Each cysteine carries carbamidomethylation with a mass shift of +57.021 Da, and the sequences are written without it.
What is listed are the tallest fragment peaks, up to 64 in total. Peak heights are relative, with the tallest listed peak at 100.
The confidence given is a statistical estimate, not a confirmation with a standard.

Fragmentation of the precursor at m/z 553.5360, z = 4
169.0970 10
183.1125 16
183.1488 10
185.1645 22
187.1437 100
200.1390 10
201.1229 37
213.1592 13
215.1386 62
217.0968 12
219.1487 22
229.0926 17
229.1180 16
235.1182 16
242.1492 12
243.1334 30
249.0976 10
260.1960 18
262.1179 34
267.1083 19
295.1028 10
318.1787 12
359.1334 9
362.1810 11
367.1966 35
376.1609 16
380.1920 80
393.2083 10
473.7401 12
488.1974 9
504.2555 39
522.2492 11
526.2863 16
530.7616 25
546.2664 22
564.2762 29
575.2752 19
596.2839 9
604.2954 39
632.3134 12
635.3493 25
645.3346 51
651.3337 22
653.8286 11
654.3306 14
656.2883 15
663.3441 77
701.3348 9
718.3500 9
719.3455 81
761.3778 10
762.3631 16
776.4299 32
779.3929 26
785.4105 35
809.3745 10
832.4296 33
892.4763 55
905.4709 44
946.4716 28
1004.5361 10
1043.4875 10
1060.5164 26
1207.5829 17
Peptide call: IEHPSVLEVFNNLSQHGYK - confident, 99%
Modifications: none; Elemental formula: C100H151N27O30; Calculated mass: 2210.1120 Da; Precursor mass error: +1.3 ppm; Matched intensity: 71%; Backbone bonds with an ion: 14 of 18; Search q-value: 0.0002; Taxon: Acetivibrio thermocellus
Assignments: int(LS-H2O) at 183.1125, int(VL-CO) at 185.1645, int(LS) at 201.1229, int(VL) at 213.1592, a2 at 215.1386, int(NN) at 229.0926, int(EV) at 229.1180, int(HP) at 235.1182, b2 at 243.1334, int(EH-H2O) at 249.0976, int(FN) at 262.1179, int(EH) at 267.1083, b3-H2O at 362.1810, y3 at 367.1966, int(FNN) at 376.1609, b3 at 380.1920, y8^2 at 473.7401, y4 at 504.2555, y9-NH3^2 at 522.2492, int(PSVLE) at 526.2863, y9^2 at 530.7616, b5-H2O at 546.2664, b5 at 564.2762, y10^2 at 604.2954, y5 at 632.3134, a6 at 635.3493, b6-H2O at 645.3346, y11^2 at 653.8286, y11^2 13C at 654.3306, b6 at 663.3441, y6-H2O at 701.3348, y12^2 at 718.3500, y6 at 719.3455, b7 at 776.4299, y7 at 832.4296, b8 at 905.4709, y8 at 946.4716, b9 at 1004.5361, y9-NH3 at 1043.4875, y9 at 1060.5164, y10 at 1207.5829

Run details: The peptides come from proteins digested with trypsin. Fragmentation was carried out by HCD, with Q Exactive as the instrument.